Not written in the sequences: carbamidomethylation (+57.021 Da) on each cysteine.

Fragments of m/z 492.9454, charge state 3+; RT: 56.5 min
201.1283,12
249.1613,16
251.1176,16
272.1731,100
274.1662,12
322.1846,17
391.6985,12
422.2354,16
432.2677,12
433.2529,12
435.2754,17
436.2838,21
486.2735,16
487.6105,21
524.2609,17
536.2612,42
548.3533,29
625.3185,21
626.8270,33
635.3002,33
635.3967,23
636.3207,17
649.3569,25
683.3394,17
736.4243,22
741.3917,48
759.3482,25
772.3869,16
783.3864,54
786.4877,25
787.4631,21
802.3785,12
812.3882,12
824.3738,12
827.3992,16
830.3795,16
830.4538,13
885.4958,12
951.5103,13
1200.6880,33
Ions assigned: y(3) 435.28 | y(4) 548.35 | y(5) 635.40 | y(6) 736.42 | y(10) 1200.69 | b(3) 433.25 | b(6) 741.39 | a(2) 249.16
Possible identities:
- YLRPPNTSLFIR (prob. 99%)
Chemical formula: C69H109N19O17; Theoretical neutral mass: 1475.8249 Da; Mass error: -7.1 ppm; Intensity explained: 22%; Bond coverage: 6 of 11; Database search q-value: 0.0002; Order taken from the database: Y1-L2, P4-N6, F10-R12

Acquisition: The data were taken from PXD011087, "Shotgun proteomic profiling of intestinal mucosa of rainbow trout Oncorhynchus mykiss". Sample from Oncorhynchus mykiss. Sample conditions: material: posterior intestinal mucosa; treatment: mock exposure (sterile tryptic soya broth); time: 3 days post exposure; extract: FASP tryptic digest. The sample was digested using trypsin. The mass spectrometer was TripleTOF 5600.